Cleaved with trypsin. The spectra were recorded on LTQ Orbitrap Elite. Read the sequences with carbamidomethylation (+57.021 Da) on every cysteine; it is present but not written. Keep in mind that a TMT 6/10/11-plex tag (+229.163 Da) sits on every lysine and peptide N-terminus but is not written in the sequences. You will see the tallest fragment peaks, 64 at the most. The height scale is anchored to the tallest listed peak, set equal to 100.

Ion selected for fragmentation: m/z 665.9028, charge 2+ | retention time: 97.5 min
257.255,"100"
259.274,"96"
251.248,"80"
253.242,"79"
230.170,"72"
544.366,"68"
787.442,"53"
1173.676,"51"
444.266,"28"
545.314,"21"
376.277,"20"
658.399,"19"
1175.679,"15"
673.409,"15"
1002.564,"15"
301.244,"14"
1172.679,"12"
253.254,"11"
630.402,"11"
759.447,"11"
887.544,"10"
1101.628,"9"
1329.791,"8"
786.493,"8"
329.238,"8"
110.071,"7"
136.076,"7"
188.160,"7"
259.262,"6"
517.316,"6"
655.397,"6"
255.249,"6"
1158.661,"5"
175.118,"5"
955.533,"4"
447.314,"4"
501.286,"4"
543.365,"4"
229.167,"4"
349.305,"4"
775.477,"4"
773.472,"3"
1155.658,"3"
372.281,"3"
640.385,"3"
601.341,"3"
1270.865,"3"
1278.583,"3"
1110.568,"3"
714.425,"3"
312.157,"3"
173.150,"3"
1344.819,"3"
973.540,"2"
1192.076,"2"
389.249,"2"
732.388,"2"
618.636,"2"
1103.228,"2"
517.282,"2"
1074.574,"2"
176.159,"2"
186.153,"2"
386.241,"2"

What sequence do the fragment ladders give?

Given a precursor m/z of 665.9028 and a charge of 2+, the neutral mass equals 1329.791 Da.

Here is the y series, read from the C-terminus and starting from water plus a proton (19.018):
y1 376.277: +357.259 = K(+229.16)
y2 447.314: +71.037 = A
y3 544.366: +97.052 = P
y4 673.409: +129.043 = E
y5 786.493: +113.084 = L/I
y6 887.544: +101.051 = T
y7 1002.564: +115.020 = D
Intact peptide (MH+) less the final y ion: 328.23 = V with the terminal +229.16

Series: b; read from: N-terminus; start: a proton (1.007):
b1 329.238: +328.231 = V with the terminal +229.16
b2 444.266: +115.028 = D
b3 545.314: +101.048 = T
b4 658.399: +113.085 = L/I
b5 787.442: +129.043 = E
b7 955.533: +168.091 = tentatively A + P, order unknown
Last b ion to MH+ minus water: 357.25 = K(+229.16)

Matched peptide: VDTLEPAK. Calculated mass: 1329.791 Da. Caveat: nothing in these steps tells L from I.

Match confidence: firm
Labelled peaks: 230.170 tag ion; 544.366 y3; 787.442 b5; 444.266 b2; 545.314 b3; 376.277 y1; 658.399 b4; 673.409 y4; 1002.564 y7; 301.244 a1; 630.402 a4; 759.447 a5; 887.544 y6; 786.493 y5; 329.238 b1; 517.316 a3; 655.397 y4-H2O; 955.533 b7; 447.314 y2; 640.385 b4-H2O